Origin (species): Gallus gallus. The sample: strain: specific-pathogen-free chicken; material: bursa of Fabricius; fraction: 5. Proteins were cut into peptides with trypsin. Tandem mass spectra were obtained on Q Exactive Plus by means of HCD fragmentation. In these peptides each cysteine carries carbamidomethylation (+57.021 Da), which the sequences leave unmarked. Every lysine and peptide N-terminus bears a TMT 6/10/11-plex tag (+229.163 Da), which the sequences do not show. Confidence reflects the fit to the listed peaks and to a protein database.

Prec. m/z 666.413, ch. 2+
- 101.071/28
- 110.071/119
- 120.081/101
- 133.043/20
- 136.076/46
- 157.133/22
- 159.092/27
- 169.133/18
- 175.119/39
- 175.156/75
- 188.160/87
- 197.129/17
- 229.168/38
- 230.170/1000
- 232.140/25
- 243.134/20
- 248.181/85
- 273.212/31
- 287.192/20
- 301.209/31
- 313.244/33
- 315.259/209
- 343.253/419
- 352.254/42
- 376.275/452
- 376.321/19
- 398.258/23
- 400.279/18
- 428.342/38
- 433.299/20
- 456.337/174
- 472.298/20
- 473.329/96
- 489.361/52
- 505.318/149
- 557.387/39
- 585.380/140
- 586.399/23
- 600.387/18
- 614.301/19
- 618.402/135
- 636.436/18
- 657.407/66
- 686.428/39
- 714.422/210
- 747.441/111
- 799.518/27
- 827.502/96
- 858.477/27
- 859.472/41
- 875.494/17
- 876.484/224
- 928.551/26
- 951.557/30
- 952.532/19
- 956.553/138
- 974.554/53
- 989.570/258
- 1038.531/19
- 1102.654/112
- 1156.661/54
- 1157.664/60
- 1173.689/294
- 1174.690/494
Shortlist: {"LLEEIEK": "less likely", "ILEELEK": "less likely", "IIEELEK": "less likely", "LIEELEK": "less likely"}
The I/L forms fit the peaks equally well.
Fragment ions for the leading candidate:
tag ion 230.17
y1+ 376.28
b1+ 343.25
y6+ 989.57
y5+ 876.48
b4+ 714.42
a1+ 315.26
b2+ 456.34
y2+ 505.32
b3+ 585.38
b6+ 956.55
y3+ 618.40
y4+ 747.44
b5+ 827.50
parent-H2O++ 657.41
a4+ 686.43
a3+ 557.39
a2+ 428.34
y5-H2O+ 858.48
a6+ 928.55
int(LE) 243.13
y3-H2O+ 600.39